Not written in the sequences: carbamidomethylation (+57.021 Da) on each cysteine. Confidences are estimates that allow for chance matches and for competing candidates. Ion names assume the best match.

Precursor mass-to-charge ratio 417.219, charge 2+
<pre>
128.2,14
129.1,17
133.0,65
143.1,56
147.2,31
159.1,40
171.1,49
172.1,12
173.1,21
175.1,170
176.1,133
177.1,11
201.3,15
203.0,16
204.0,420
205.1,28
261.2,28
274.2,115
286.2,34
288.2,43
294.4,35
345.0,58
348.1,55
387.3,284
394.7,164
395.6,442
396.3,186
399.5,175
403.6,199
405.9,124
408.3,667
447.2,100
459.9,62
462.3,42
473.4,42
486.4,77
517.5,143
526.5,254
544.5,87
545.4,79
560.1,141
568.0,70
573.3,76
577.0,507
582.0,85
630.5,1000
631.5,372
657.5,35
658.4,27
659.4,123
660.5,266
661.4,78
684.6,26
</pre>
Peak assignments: 175.1 y1 | 274.2 y2 | 387.3 y3 | 486.4 y4 | 573.3 y5 | 630.5 y6 | 204.0 b1 | 261.2 b2 | 348.1 b3 | 447.2 b4 | 659.4 b6 | 408.3 precursor-H2O^2+ | 631.5 y6 iso1
Best candidate: [Carbamyl]-CGSVLVR
Assignment confidence: probable, 90%
Mods: carbamylation on the N-terminus
Theoretical neutral mass: 832.4225 Da
Bond coverage: 6 of 6
Neutral mass: 832.423 Da

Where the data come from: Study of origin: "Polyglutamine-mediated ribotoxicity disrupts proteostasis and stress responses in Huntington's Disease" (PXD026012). Species listed for the study: Homo sapiens and Mus musculus. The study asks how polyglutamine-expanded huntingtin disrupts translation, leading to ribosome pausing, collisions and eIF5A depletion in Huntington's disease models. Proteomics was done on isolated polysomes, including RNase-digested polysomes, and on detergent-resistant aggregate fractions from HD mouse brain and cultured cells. Conditions of this sample: method: CID, ion trap MS/MS peak list (MaxQuant). Digestion of the proteins employed trypsin. The fragment scans are low resolution (about ±0.5 m/z).